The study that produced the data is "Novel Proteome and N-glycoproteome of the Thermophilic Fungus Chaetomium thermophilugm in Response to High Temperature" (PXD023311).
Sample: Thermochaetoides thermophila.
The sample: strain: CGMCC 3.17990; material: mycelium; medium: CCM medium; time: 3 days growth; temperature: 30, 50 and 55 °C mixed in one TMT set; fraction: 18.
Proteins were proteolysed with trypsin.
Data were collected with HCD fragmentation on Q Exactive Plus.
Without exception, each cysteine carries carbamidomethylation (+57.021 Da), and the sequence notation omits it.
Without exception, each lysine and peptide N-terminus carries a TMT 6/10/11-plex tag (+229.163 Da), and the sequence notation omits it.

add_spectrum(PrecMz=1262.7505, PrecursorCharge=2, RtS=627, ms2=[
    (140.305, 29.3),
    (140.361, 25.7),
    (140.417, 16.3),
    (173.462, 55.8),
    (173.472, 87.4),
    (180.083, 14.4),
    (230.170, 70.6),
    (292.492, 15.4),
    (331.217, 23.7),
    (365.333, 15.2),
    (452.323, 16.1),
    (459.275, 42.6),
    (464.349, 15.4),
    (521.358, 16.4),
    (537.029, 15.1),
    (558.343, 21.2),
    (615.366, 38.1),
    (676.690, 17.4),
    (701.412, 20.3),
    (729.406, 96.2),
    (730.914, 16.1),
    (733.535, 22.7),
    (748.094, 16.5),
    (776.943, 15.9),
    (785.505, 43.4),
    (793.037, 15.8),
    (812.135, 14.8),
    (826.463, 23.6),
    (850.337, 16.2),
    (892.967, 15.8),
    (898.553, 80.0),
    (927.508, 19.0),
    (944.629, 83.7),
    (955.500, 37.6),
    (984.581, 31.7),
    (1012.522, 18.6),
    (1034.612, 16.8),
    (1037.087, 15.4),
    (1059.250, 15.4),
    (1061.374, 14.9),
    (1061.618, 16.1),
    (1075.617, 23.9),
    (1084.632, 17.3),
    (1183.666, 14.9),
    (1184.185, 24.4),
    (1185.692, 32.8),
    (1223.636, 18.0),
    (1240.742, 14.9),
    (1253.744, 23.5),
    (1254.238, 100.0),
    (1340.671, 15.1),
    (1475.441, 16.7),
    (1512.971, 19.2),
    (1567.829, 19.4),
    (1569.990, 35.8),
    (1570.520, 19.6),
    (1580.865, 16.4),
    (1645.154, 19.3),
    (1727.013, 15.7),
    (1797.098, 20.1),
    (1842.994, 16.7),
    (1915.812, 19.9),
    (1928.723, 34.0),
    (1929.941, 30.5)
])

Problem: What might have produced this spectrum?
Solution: TQVGNPEGPNKPNKK
How sure: 99%

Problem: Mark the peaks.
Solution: 733.54 is y2, 944.63 is y4, 1512.97 is y7, 1569.99 is y8, 785.51 is y8++, 898.55 is y10++, 331.22 is b1, 459.28 is b2, 558.34 is b3, 615.37 is b4, 729.41 is b5, 826.46 is b6, 955.50 is b7, 1012.52 is b8, 1223.64 is b10, 1580.87 is b11, 701.41 is a5, 927.51 is a7, 1253.74 is precursor-H2O++, 1254.24 is precursor-NH3++, 230.17 is cleaved tag

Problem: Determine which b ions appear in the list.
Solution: b1, b2, b3, b4, b5, b6, b7, b8, b10 and b11.

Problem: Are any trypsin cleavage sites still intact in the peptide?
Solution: Missed cleavages: 1; C-terminal to K14.

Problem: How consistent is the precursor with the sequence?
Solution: Since the calculated m/z is 1262.7545, the error works out to -3.2 ppm.

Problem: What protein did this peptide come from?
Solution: Fructose-bisphosphate aldolase (CTHT_0050360, G0SD09, Chaetomium thermophilum), residues 291 to 305.